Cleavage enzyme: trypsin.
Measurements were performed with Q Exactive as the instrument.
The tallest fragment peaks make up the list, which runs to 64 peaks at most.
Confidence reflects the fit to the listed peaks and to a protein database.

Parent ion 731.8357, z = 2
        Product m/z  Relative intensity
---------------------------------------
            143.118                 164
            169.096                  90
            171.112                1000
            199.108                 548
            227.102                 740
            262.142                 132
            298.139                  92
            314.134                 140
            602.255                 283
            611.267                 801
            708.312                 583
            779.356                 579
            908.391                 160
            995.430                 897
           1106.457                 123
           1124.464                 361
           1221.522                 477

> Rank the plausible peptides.
VAAPESEAGSSNTDK, 99%

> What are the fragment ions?
143.118 = a2, 169.096 = internal AP, 171.112 = b2, 199.108 = internal PE-28, 227.102 = internal PE, 262.142 = y2, 298.139 = internal APE, 314.134 = internal PES, 602.255 = y12-18^2, 611.267 = y12^2, 708.312 = y7, 779.356 = y8, 908.391 = y9, 995.430 = y10, 1106.457 = y11-18, 1124.464 = y11, 1221.522 = y12

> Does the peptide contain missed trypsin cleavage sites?
No, none.

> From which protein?
Extracellular serine rich protein (AFUA_3G12982, A4D9D3, Aspergillus fumigatus), residues 147 to 161.